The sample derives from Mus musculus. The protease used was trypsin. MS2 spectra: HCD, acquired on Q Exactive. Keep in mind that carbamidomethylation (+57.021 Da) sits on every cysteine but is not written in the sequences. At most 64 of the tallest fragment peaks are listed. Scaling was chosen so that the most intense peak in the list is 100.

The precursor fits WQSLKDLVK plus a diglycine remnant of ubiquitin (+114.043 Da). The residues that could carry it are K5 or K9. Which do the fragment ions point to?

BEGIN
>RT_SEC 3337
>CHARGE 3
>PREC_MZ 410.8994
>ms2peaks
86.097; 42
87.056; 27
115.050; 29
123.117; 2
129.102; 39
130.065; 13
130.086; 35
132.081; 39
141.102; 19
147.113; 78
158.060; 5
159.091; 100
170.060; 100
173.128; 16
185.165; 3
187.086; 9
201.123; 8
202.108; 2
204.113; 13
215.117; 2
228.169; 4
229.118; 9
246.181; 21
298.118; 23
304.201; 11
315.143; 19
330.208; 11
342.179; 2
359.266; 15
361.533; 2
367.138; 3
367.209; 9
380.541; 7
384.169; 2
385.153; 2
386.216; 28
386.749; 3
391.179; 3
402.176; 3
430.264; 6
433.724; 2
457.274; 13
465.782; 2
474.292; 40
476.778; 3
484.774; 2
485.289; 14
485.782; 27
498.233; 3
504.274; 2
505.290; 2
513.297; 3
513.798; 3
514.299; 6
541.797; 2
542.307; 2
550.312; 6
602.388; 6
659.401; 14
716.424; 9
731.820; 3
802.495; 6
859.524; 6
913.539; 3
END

Site assignment: K5 (WQSLK(+114.04)DLVK). Checked against y1 at 147.113, y2 at 246.181 and y4 at 474.292: K5 fits, no fit for K9.

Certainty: confident
Peaks accounted for: 86.10 = imm(L/I), 129.10 = y1-18, 130.09 = y1-17, 147.11 = y1, 159.09 = imm(W), 173.13 = int(SL-28), 201.12 = int(SL), 228.17 = y2-18, 229.12 = int(DL), 246.18 = y2, 298.12 = b2-17, 315.14 = b2, 359.27 = y3, 384.17 = b3-18, 385.15 = b3-17, 402.18 = b3, 474.29 = y4, 498.23 = b4-17, 513.80 = y8-18(2+), 514.30 = y8-17(2+), 716.42 = y5